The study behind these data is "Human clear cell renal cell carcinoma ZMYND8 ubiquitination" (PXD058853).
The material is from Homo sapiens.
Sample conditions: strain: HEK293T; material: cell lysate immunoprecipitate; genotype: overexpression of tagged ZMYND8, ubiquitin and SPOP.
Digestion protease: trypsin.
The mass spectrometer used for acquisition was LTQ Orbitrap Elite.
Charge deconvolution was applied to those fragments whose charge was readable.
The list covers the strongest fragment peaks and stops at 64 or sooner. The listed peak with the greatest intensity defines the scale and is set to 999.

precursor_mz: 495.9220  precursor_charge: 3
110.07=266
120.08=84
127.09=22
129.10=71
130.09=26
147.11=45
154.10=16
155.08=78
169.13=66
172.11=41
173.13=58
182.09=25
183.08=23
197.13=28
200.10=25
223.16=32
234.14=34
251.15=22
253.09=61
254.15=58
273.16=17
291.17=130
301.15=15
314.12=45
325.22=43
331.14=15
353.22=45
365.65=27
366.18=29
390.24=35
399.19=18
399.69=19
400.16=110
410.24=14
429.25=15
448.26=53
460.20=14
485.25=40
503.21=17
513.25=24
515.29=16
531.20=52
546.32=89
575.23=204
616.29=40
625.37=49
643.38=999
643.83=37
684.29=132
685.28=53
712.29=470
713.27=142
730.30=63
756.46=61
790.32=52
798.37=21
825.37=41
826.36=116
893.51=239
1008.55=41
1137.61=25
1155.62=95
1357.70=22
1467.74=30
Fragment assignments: y1 +K (147.11); y2 +S (234.14); y3 +G (291.17); y4 +V (390.24); y6 +VG (546.32); y7 +P (643.38); y8 +I (756.46); y10 +DH (1008.55); y11 +F (1155.62); y12(2+) +M (643.83); y13 +A (1357.70); b2 +QA (200.10); b3 +M (331.14); b6 +FDH (730.30); b6(2+) (365.65); y1-H2O (129.10); y1-NH3 (130.09); y3-H2O (273.16); y7-H2O (625.37); y11-H2O (1137.61); b2-H2O (182.09); b2-NH3 (183.08); b3-NH3 (314.12); b4-H2O (460.20); b5-H2O (575.23); b6-H2O (712.29); b6-NH3 (713.27); b7-H2O (825.37); b7-NH3 (826.36); a2 (172.11); internal-PV-CO (169.13); internal-PV (197.13); internal-HI-CO (223.16); internal-HI (251.15); internal-DH (253.09); internal-PVG (254.15); internal-GVGS (301.15); internal-PVGV (353.22); internal-FDH (400.16); internal-PVGVG (410.24); internal-FDHI (513.25); internal-MFDH (531.20); imm(H) (110.07); imm(F) (120.08)
Candidate sequences:
1. QAMFDHIPVGVGSK, probability 0.99
Formula: C66H104N18O19S
Theoretical neutral mass: 1484.7446 Da
Mass error: -0.3 ppm
Cleavages seen: 11 of 13
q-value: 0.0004
Protein: RNA-splicing ligase RtcB homolog (RTCB, Q9Y3I0)
Species: Homo sapiens
Specificity: one end was not made by the enzyme